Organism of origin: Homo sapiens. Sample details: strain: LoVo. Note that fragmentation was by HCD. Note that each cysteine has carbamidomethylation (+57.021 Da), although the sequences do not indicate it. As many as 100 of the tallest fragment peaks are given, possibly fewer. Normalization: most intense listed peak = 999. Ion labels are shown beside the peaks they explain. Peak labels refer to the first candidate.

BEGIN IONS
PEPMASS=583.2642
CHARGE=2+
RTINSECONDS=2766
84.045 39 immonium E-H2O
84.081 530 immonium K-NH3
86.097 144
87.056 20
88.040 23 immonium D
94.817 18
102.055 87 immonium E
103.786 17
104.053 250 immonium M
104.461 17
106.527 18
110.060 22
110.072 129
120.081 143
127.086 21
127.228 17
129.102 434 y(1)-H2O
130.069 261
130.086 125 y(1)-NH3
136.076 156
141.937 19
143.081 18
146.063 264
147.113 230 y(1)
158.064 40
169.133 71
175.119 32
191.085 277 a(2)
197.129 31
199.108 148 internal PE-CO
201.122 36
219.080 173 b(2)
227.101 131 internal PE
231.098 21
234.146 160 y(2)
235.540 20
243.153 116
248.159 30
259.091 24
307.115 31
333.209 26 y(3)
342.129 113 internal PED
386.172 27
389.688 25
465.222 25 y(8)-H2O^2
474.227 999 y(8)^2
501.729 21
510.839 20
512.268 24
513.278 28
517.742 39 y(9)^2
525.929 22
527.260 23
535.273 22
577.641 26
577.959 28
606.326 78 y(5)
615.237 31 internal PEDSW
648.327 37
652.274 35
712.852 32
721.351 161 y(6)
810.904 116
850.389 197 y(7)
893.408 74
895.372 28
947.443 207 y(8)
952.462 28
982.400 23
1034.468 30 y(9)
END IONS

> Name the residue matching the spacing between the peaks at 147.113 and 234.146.
It works out to 87.033, which fits serine (S) (residue mass 87.032).

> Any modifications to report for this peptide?
Nope.

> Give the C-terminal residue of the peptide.
K, that is, lysine.

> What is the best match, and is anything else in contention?
MSPEDSWVSK [0.99]

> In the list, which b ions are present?
b2.

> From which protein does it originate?
Transcription elongation factor SPT4 (SUPT4H1, P63272), residues 64 to 73.